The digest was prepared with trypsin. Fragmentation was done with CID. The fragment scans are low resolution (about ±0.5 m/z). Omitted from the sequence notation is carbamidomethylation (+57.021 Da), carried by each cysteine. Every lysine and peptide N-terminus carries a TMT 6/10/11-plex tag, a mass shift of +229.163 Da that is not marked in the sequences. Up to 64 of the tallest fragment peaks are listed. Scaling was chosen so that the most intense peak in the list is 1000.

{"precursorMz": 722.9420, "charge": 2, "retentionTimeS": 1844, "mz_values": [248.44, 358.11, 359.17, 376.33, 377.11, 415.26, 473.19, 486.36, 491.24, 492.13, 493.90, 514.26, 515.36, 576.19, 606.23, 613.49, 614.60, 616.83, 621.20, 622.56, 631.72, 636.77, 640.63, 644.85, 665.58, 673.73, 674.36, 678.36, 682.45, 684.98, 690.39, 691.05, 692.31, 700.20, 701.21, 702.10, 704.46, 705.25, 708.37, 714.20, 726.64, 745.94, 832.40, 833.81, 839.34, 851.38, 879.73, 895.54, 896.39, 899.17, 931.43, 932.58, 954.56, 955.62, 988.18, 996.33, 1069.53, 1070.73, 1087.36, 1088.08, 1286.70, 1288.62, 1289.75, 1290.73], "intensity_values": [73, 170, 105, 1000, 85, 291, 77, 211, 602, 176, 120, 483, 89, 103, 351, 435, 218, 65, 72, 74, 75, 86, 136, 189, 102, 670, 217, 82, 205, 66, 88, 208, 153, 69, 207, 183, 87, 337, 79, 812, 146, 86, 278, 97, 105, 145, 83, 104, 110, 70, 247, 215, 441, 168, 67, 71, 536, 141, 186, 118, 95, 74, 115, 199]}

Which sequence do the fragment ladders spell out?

The precursor, m/z 722.9420 with charge state 2+, has neutral mass 1443.869 Da.

y series from the C-terminal end, starting value H2O + H+ (19.018):
y1 376.33: +357.31 = K(+229.16)
y2 491.24: +114.91 = D
y3 606.23: +114.99 = D
y5 832.40: +226.17 = a mass that would fit E + P, or L/I + L/I
y6 931.43: +99.03 = V
Difference between MH+ and the last y ion: 513.45 = a mass that would fit F + H, or H + M(+15.99), or Q + R, after taking off the terminal +229.16

b-ion ladder, read starting at the N-terminus, from a single proton (1.007):
b1 358.11: +357.10 = Q with the terminal +229.16
b2 415.26: +57.15 = G
b3 514.26: +99.00 = V
b4 613.49: +99.23 = V
b? 954.56: +341.07 = a stretch of undetermined residues
b? 1069.53: +114.97 = D
The last b ion falls 357.34 short of MH+ minus water, which corresponds to K(+229.16)

These steps get as far as QGVV{226.17}DDK, leaving the gaps open.

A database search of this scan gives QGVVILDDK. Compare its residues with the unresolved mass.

IL weighs 226.168, for the gap of 226.17.
Peptide mass: 1443.870 Da (calculated).

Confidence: 99%
Assigned peaks: y1 (376.33), p-H2O++ (714.20), y2 (491.24), b8 (1069.53), b3 (514.26), b7 (954.56), b4 (613.49), y3 (606.23), b2 (415.26), y5 (832.40), y6 (931.43), b4 M+1 (614.60), a3 (486.36), y2 M+1 (492.13), b1 (358.11), b7 M+1 (955.62), b8 M+1 (1070.73), b3 M+1 (515.36), b5-H2O (708.37), y2-H2O (473.19)